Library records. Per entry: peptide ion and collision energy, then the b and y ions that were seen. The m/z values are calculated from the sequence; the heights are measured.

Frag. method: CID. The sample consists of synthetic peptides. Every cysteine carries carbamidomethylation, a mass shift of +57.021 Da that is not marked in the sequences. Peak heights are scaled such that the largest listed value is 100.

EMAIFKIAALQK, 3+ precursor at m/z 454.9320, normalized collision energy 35
(147.113,1) = y1
(194.631,1) = y3^2+
(230.150,6) = y4^2+
(261.090,2) = b2
(265.668,13) = y5^2+
(275.171,3) = y2
(322.211,6) = y6^2+
(332.127,1) = b3
(360.691,1) = b6^2+
(386.258,52) = y7^2+
(388.255,13) = y3
(459.792,100) = y8^2+
(516.334,31) = y9^2+
(530.330,64) = y5
(551.853,28) = y10^2+
(592.280,1) = b5
(617.373,2) = y11^2+
(643.414,25) = y6
(771.509,1) = y7
(833.459,1) = b7
(975.533,1) = b9
(1031.661,1) = y9

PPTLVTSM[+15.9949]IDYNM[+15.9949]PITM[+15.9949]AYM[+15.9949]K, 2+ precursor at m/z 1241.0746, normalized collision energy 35
(409.245,7) = b4
(457.212,11) = y3
(508.313,28) = b5
(528.249,20) = y4
(609.361,10) = b6
(624.277,2) = y10^2+
(675.284,7) = y5
(696.393,12) = b7
(705.809,2) = y11^2+
(763.322,1) = y12^2+
(776.332,55) = y6
(843.428,15) = b8
(889.416,7) = y7
(893.382,1) = y14^2+
(936.898,8) = y15^2+
(956.512,29) = b9
(986.469,89) = y8
(987.422,35) = y16^2+
(1036.956,4) = y17^2+
(1071.539,100) = b10
(1093.498,2) = y18^2+
(1133.504,19) = y9
(1144.022,12) = y19^2+
(1192.548,21) = y20^2+
(1247.547,5) = y10
(1348.645,37) = b12
(1410.610,75) = y11
(1495.681,54) = b13
(1525.637,41) = y12
(1592.734,1) = b14
(1638.721,23) = y13
(1705.818,59) = b15
(1785.757,13) = y14
(1806.865,14) = b16
(1872.789,15) = y15
(1953.901,6) = b17
(1973.836,16) = y16

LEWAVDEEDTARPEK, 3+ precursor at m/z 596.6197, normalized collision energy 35
(243.134,95) = b2
(265.158,1) = y4^2+
(276.155,1) = y2
(300.677,1) = y5^2+
(373.208,5) = y3
(408.714,2) = y7^2+
(429.213,20) = b3
(473.235,5) = y8^2+
(500.250,19) = b4
(529.309,5) = y4
(537.757,14) = y9^2+
(599.319,4) = b5
(600.346,3) = y5
(644.804,60) = y11^2+
(680.323,100) = y12^2+
(701.394,7) = y6
(708.326,4) = b12^2+
(714.346,3) = b6
(756.852,1) = b13^2+
(816.421,5) = y7
(821.373,6) = b14^2+
(837.884,58) = y14^2+
(843.388,6) = b7
(945.464,3) = y8
(972.431,1) = b8
(1074.506,1) = y9
(1087.458,1) = b9
(1189.533,1) = y10
(1259.543,1) = b11
(1288.602,1) = y11
(1359.639,1) = y12
(1415.644,1) = b12

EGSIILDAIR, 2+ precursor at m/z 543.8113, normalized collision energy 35
(175.119,4) = y1
(187.071,1) = b2
(274.103,3) = b3
(288.203,8) = y2
(294.179,1) = y5^2+
(359.240,19) = y3
(387.187,6) = b4
(407.263,1) = y7^2+
(450.779,1) = y8^2+
(474.267,40) = y4
(479.290,1) = y9^2+
(500.271,11) = b5
(587.351,100) = y5
(613.356,5) = b6
(700.435,54) = y6
(728.383,2) = b7
(799.420,1) = b8
(813.519,7) = y7
(900.551,2) = y8
(912.504,2) = b9
(957.573,1) = y9

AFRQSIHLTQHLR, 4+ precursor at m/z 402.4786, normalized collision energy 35
(142.425,3) = y3^3+
(144.605,1) = y2^2+
(175.119,30) = y1
(185.112,5) = y4^3+
(188.111,2) = b3^2+
(213.135,27) = y3^2+
(219.113,7) = b2
(252.140,5) = b4^2+
(256.489,3) = y6^3+
(277.164,5) = y4^2+
(280.821,2) = b7^3+
(288.203,83) = y2
(295.656,10) = b5^2+
(302.175,89) = y7^3+
(318.515,2) = b8^3+
(327.688,14) = y5^2+
(339.870,13) = y8^3+
(352.198,12) = b6^2+
(368.881,20) = y9^3+
(375.214,28) = b3
(384.230,89) = y6^2+
(394.884,5) = b10^3+
(411.567,6) = y10^3+
(420.727,35) = b7^2+
(425.262,68) = y3
(440.570,23) = b11^3+
(452.759,100) = y7^2+
(463.600,29) = y11^3+
(477.269,21) = b8^2+
(478.265,11) = b12^3+
(503.272,21) = b4
(509.301,10) = y8^2+
(512.623,50) = y12^3+
(527.793,24) = b9^2+
(552.817,13) = y9^2+
(553.320,34) = y4
(590.305,42) = b5
(591.823,37) = b10^2+
(616.847,3) = y10^2+
(654.368,39) = y5
(660.352,11) = b11^2+
(703.389,35) = b6
(716.894,1) = b12^2+
(767.452,12) = y6
(768.431,6) = y12^2+
(840.448,2) = b7
(904.511,1) = y7
(953.532,1) = b8
(1017.595,1) = y8
(1054.579,1) = b9
(1104.627,1) = y9
(1182.638,1) = b10

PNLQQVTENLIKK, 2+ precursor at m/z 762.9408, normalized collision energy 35
(275.208,16) = y2
(325.187,19) = b3
(388.292,15) = y3
(423.258,2) = y7^2+
(453.246,22) = b4
(501.376,10) = y4
(536.822,4) = y9^2+
(581.304,34) = b5
(615.419,41) = y5
(657.393,41) = y11^2+
(680.373,42) = b6
(689.888,5) = b12^2+
(714.414,38) = y12^2+
(744.461,55) = y6
(781.420,7) = b7
(845.509,100) = y7
(910.463,13) = b8
(944.578,70) = y8
(1024.506,18) = b9
(1072.636,65) = y9
(1137.590,33) = b10
(1200.695,42) = y10
(1250.674,34) = b11
(1313.779,27) = y11
(1378.769,10) = b12
(1427.822,2) = y12

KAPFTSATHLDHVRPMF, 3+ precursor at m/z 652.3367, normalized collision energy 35
(200.139,1) = b2
(273.158,1) = b5^2+
(297.127,1) = y2
(297.192,1) = b3
(325.178,1) = y5^2+
(352.192,1) = b7^2+
(393.708,5) = y6^2+
(394.180,5) = y3
(444.261,1) = b4
(451.221,1) = y7^2+
(471.246,2) = b9^2+
(507.763,1) = y8^2+
(527.788,2) = b10^2+
(545.308,2) = b5
(550.281,3) = y4
(576.293,3) = y9^2+
(585.301,3) = b11^2+
(626.816,1) = y10^2+
(662.335,1) = y11^2+
(703.365,1) = b13^2+
(703.377,1) = b7
(705.851,5) = y12^2+
(756.375,15) = y13^2+
(781.415,3) = b14^2+
(786.408,6) = y6
(804.425,1) = b8
(829.909,8) = y14^2+
(829.942,8) = b15^2+
(878.435,100) = y15^2+
(895.462,2) = b16^2+
(901.435,4) = y7
(913.954,40) = y16^2+
(941.484,1) = b9
(1014.519,2) = y8
(1054.568,1) = b10
(1151.578,1) = y9
(1169.595,1) = b11
(1252.625,1) = y10
(1323.663,1) = y11
(1410.695,1) = y12
(1511.742,1) = y13

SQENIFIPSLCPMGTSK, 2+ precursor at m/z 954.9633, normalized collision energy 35
(335.193,1) = y3
(345.140,1) = b3
(392.214,1) = y4
(459.183,1) = b4
(523.254,1) = y5
(539.257,1) = y10^2+
(572.267,6) = b5
(620.307,5) = y6
(669.333,1) = y12^2+
(719.336,6) = b6
(725.875,1) = y13^2+
(780.338,5) = y7
(832.420,34) = b7
(847.418,1) = y15^2+
(893.422,1) = y8
(911.447,1) = y16^2+
(929.473,1) = b8
(980.454,1) = y9
(1016.505,1) = b9
(1077.507,100) = y10
(1129.589,2) = b10
(1190.591,12) = y11
(1289.620,3) = b11
(1337.659,14) = y12
(1386.672,1) = b12
(1450.743,1) = y13
(1517.713,1) = b13
(1564.786,1) = y14
(1574.734,1) = b14
(1675.782,1) = b15
(1693.829,1) = y15
(1762.814,1) = b16

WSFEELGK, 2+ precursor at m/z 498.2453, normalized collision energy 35
(147.113,2) = y1
(204.134,37) = y2
(274.119,32) = b2
(288.155,1) = y5^2+
(317.218,17) = y3
(361.690,3) = y6^2+
(405.206,4) = y7^2+
(421.187,2) = b3
(446.261,11) = y4
(550.230,3) = b4
(575.304,19) = y5
(679.272,2) = b5
(722.372,100) = y6
(792.356,4) = b6
(809.404,35) = y7
(849.378,5) = b7

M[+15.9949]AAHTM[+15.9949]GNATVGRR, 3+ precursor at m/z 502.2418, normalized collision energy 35
(166.114,1) = y2^2+
(175.119,6) = y1
(214.092,1) = b4^2+
(219.080,21) = b2
(244.159,1) = y4^2+
(264.615,1) = b5^2+
(290.117,11) = b3
(294.682,5) = y5^2+
(330.201,1) = y6^2+
(331.220,1) = y2
(338.133,1) = b6^2+
(366.644,1) = b7^2+
(387.222,3) = y7^2+
(388.242,8) = y3
(415.733,12) = y8^2+
(423.665,56) = b8^2+
(427.176,16) = b4
(487.310,42) = y4
(489.251,25) = y9^2+
(528.224,10) = b5
(539.775,58) = y10^2+
(559.242,3) = b11^2+
(587.753,9) = b12^2+
(608.304,100) = y11^2+
(643.823,97) = y12^2+
(659.395,8) = y6
(665.803,9) = b13^2+
(675.259,7) = b6
(679.341,36) = y13^2+
(732.280,1) = b7
(773.438,2) = y7
(846.323,2) = b8
(917.360,1) = b9
(977.495,1) = y9
(1117.476,1) = b11

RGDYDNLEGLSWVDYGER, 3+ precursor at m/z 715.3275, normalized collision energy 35
(214.130,1) = b2
(262.627,1) = y4^2+
(304.127,7) = b5^2+
(304.162,7) = y2
(320.140,1) = y5^2+
(329.157,1) = b3
(361.149,24) = b6^2+
(361.183,24) = y3
(369.674,1) = y6^2+
(417.691,3) = b7^2+
(462.714,14) = y7^2+
(482.212,5) = b8^2+
(492.220,1) = b4
(506.230,20) = y8^2+
(510.723,9) = b9^2+
(524.246,27) = y4
(562.772,4) = y9^2+
(567.265,24) = b10^2+
(591.283,10) = y10^2+
(607.247,3) = b5
(610.781,35) = b11^2+
(639.273,100) = y5
(655.804,3) = y11^2+
(703.820,27) = b12^2+
(721.290,7) = b6
(738.342,96) = y6
(753.355,91) = b13^2+
(769.368,1) = y13^2+
(810.868,41) = b14^2+
(826.881,1) = y14^2+
(834.374,10) = b7
(892.400,48) = b15^2+
(908.413,1) = y15^2+
(920.910,24) = b16^2+
(924.421,48) = y7
(963.417,17) = b8
(965.926,3) = y16^2+
(985.432,27) = b17^2+
(994.437,3) = y17^2+
(1011.453,45) = y8
(1020.438,26) = b9
(1124.537,1) = y9
(1133.522,22) = b10
(1181.559,6) = y10
(1220.554,13) = b11
(1310.601,1) = y11
(1406.634,2) = b12
(1505.702,1) = b13
(1620.729,1) = b14

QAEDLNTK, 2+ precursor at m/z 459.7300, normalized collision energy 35
(147.113,14) = y1
(200.103,6) = b2
(238.147,1) = y4^2+
(248.160,25) = y2
(295.661,16) = y5^2+
(329.146,50) = b3
(360.182,10) = y6^2+
(362.203,58) = y3
(444.173,100) = b4
(475.287,32) = y4
(557.257,24) = b5
(590.314,84) = y5
(671.299,5) = b6
(719.357,33) = y6
(772.347,11) = b7
(790.394,21) = y7